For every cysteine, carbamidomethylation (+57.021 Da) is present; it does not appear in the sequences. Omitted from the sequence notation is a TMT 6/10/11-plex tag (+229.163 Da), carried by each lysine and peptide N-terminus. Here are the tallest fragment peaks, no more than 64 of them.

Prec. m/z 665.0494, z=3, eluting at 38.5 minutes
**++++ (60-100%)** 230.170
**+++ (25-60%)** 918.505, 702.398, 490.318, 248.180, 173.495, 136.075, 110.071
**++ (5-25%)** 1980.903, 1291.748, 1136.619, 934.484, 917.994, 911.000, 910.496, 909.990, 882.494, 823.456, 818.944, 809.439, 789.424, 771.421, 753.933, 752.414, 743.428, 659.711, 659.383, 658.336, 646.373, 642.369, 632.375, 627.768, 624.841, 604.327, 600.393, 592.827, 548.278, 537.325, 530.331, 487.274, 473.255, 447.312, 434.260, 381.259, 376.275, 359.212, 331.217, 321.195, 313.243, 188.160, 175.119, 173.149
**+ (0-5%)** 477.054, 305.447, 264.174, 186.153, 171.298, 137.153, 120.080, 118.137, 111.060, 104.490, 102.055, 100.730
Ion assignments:
* 376.275 = y1 +K
* 490.318 = y2 +N
* 702.398 = y4 +PN(+0.98)
* 530.331 = y5²⁺ +K
* 753.933 = y9²⁺
* 359.212 = b1 +E
* 487.274 = b2 +Q
* 658.336 = b4 +GN
* 771.421 = b5 +I
* 934.484 = b6 +Y
* 1291.748 = b7 +K
* 646.373 = b7²⁺
* 752.414 = b9²⁺ +PN(+0.98)
* 809.439 = b10²⁺ +N
* 331.217 = a1
* 743.428 = a5
* 102.055 = imm E
* 136.075 = imm Y
* 230.170 = tag ion
Putative IDs:
  EQGNIYKPN(+0.98)NK (confidence 98%)
Mods: deamidation on N9
Calculated monoisotopic mass: 1992.1249 Da
Error: +0.7 ppm
Backbone bonds with an ion: 8 of 10
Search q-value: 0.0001
Observed mass: 1992.126 Da
Order taken from the database: G3-N4, P8-N9

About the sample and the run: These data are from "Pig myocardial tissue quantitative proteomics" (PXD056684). The origin of the sample is Sus scrofa domesticus. The sample: strain: Large White; material: myocardial tissue. The sample was digested using trypsin. Run on Orbitrap Fusion, fragmented with HCD.